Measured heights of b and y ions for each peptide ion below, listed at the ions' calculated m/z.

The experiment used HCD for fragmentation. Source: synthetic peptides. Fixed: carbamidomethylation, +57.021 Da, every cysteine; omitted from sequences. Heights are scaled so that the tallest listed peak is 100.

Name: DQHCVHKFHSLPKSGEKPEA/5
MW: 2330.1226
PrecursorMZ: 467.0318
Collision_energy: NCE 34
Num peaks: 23
219.098 8 y2
244.093 25 b2
316.150 100 y3
359.174 6 y7²⁺
381.152 24 b3
423.222 27 y8²⁺
427.226 23 y12³⁺
444.245 33 y4
471.748 99 y9²⁺
496.238 12 b12³⁺
528.290 18 y10²⁺
541.182 12 b4
571.806 21 y11²⁺
573.288 20 y5
629.969 9 b16³⁺
630.309 46 y6
640.251 9 b5
651.000 9 y17³⁺
695.328 25 b11²⁺
717.341 67 y7
739.372 7 y19³⁺
845.436 13 y8
942.489 16 y9

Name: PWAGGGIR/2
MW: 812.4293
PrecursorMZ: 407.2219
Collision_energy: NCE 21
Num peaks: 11
175.119 2 y1
284.139 48 b2
345.224 1 y3
355.176 11 b3
358.696 5 y7²⁺
402.246 3 y4
412.198 1 b4
459.267 22 y5
530.305 100 y6
639.325 1 b7
716.384 34 y7

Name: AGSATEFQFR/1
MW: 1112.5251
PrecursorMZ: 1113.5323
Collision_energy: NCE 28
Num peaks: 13
175.119 71 y1
287.135 3 b4
322.187 15 y2
388.183 6 b5
450.246 10 y3
517.225 16 b6
597.314 100 y4
664.294 21 b7
726.357 6 y5
792.352 23 b8
827.405 7 y6
939.421 13 b9
985.474 8 y8

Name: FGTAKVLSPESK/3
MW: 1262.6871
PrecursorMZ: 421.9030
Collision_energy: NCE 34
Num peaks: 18
147.113 72 y1
205.097 26 b2
230.624 21 y4²⁺
234.145 95 y2
274.140 6 y5²⁺
306.145 7 b3
363.187 17 y3
377.182 9 b4
444.263 11 y8²⁺
460.240 100 y4
479.782 8 y9²⁺
505.277 8 b5
547.272 80 y5
558.817 33 y11²⁺
604.345 22 b6
660.356 68 y6
759.425 51 y7
887.520 8 y8

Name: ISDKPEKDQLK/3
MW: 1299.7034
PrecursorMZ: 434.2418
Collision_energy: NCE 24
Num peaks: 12
147.113 3 y1
201.123 3 b2
388.255 1 y3
429.240 1 y7²⁺
493.287 7 y8²⁺
503.282 2 y4
521.264 1 b9²⁺
550.801 15 y9²⁺
577.806 1 b10²⁺
594.317 100 y10²⁺
857.473 7 y7
1041.521 1 b9

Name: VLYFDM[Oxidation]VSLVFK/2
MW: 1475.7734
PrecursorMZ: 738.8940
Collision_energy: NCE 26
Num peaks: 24
147.113 17 y1
213.160 84 b2
294.181 47 y2
376.223 26 b3
393.250 25 y3
477.752 2 y8²⁺
506.334 14 y4
523.292 3 b4
551.286 9 y9²⁺
593.366 26 y5
632.818 88 y10²⁺
638.318 2 b5
689.360 14 y11²⁺
692.434 11 y6
785.354 6 b6
839.470 16 y7
884.422 4 b7
954.496 59 y8
971.454 10 b8
1084.538 9 b9
1101.565 85 y9
1264.628 100 y10
1330.675 2 b11
1377.712 5 y11

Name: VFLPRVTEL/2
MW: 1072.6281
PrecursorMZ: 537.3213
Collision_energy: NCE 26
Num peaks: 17
132.102 5 y1
247.144 67 b2
261.145 1 y2
357.711 3 y6²⁺
360.228 10 b3
362.192 1 y3
414.253 9 y7²⁺
471.774 1 b8²⁺
487.787 1 y8²⁺
613.382 1 b5
617.362 1 y5
712.450 2 b6
714.414 100 y6
813.498 5 b7
827.499 65 y7
942.541 10 b8
974.567 16 y8

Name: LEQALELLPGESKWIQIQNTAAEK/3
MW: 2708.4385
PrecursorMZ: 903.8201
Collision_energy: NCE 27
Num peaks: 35
147.113 2 y1
243.134 9 b2
276.155 3 y2
347.193 4 y3
371.193 8 b3
418.230 3 y4
442.230 13 b4
501.764 1 y9²⁺
519.277 2 y5
555.314 17 b5
633.320 4 y6
684.356 8 b6
715.394 2 y12²⁺
758.910 5 y13²⁺
761.379 7 y7
797.440 12 b7
797.927 1 b14²⁺
823.431 2 y14²⁺
851.942 3 y15²⁺
854.469 1 b15²⁺
874.463 7 y8
900.468 100 y16²⁺
910.524 6 b8
957.010 30 y17²⁺
1002.521 12 y9
1013.552 7 y18²⁺
1078.073 26 y19²⁺
1115.605 6 y10
1134.615 5 y20²⁺
1170.134 5 y21²⁺
1234.163 2 y22²⁺
1301.685 5 y11
1429.780 1 y12
1516.812 1 y13
1799.929 2 y16

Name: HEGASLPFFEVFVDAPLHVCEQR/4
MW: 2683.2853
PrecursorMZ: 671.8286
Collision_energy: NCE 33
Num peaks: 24
175.119 24 y1
267.109 9 b2
303.178 16 y2
346.672 28 b7²⁺
414.693 21 y6²⁺
482.199 13 b5
493.740 17 b9²⁺
519.761 55 y8²⁺
555.280 58 y9²⁺
558.261 19 b10²⁺
592.251 24 y4
595.283 100 b6
612.793 62 y10²⁺
662.327 67 y11²⁺
691.319 36 y5
692.336 13 b7
735.862 87 y12²⁺
785.396 29 y13²⁺
828.378 24 y6
839.405 69 b8
1038.515 47 y8
1109.552 11 y9
1115.516 44 b10
1224.579 18 y10

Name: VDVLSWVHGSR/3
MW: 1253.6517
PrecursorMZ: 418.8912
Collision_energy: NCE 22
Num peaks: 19
175.119 1 y1
215.103 48 b2
228.619 4 y4²⁺
262.151 1 y2
278.154 4 y5²⁺
314.171 11 b3
319.172 12 y3
371.193 11 y6²⁺
414.709 71 y7²⁺
427.255 1 b4
456.231 25 y4
471.251 88 y8²⁺
520.785 98 y9²⁺
555.300 17 y5
578.299 100 y10²⁺
700.366 1 b6
741.379 10 y6
828.411 24 y7
941.495 5 y8

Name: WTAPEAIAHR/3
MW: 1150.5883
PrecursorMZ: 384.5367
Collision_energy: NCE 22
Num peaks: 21
156.593 2 y2²⁺
175.119 6 y1
192.111 6 y3²⁺
248.653 10 y4²⁺
284.172 7 y5²⁺
288.134 5 b2
312.178 12 y2
348.693 1 y6²⁺
359.171 1 b3
383.215 57 y3
397.219 100 y7²⁺
432.738 37 y8²⁺
456.224 1 b4
483.262 18 y9²⁺
496.299 18 y4
567.336 16 y5
585.267 3 b5
656.304 6 b6
696.379 7 y6
769.388 1 b7
793.432 8 y7

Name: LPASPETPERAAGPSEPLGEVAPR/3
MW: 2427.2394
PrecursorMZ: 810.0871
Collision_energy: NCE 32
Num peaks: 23
175.119 8 y1
211.144 18 b2
272.172 3 y2
282.181 8 b3
343.209 4 y3
369.213 13 b4
419.743 10 y8²⁺
442.277 4 y4
571.320 3 y5
628.341 10 y6
696.356 8 b7
731.370 3 b15²⁺
753.905 5 y15²⁺
838.478 19 y8
866.952 22 y17²⁺
917.476 19 y18²⁺
967.521 3 y9
981.998 6 y19²⁺
1030.524 100 y20²⁺
1054.553 4 y10
1074.040 31 y21²⁺
1109.559 43 y22²⁺
1158.085 9 y23²⁺

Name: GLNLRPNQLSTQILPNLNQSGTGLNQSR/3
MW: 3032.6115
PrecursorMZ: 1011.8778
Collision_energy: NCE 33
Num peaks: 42
171.113 4 b2
175.119 6 y1
262.151 8 y2
285.156 6 b3
390.210 6 y3
398.240 2 b4
447.251 17 b8²⁺
503.793 23 b9²⁺
504.252 10 y4
524.263 1 y10²⁺
547.309 17 b10²⁺
554.341 26 b5
597.833 6 b11²⁺
617.337 4 y5
661.862 18 b12²⁺
674.358 16 y6
718.404 15 b13²⁺
743.374 26 y14²⁺
765.437 4 b7
774.946 2 b14²⁺
775.406 7 y7
799.916 5 y15²⁺
832.427 24 y8
880.494 1 b16²⁺
893.495 16 b8
919.459 31 y9
937.036 1 b17²⁺
1006.579 21 b9
1047.518 13 y10
1093.611 12 b10
1161.561 29 y11
1194.659 8 b11
1274.645 9 y12
1322.712 19 b25²⁺
1322.718 19 b12
1388.688 7 y13
1435.802 13 b13
1485.740 100 y14
1548.886 29 b14
1598.824 11 y15
1711.909 2 y16
1759.981 1 b16

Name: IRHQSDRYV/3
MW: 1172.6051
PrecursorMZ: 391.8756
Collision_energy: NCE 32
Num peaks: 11
118.086 11 y1
204.129 47 b3²⁺
268.159 33 b4²⁺
270.192 89 b2
407.251 61 b3
437.251 45 y3
447.239 20 b7²⁺
530.768 49 y8²⁺
552.278 32 y4
639.310 100 y5
767.368 39 y6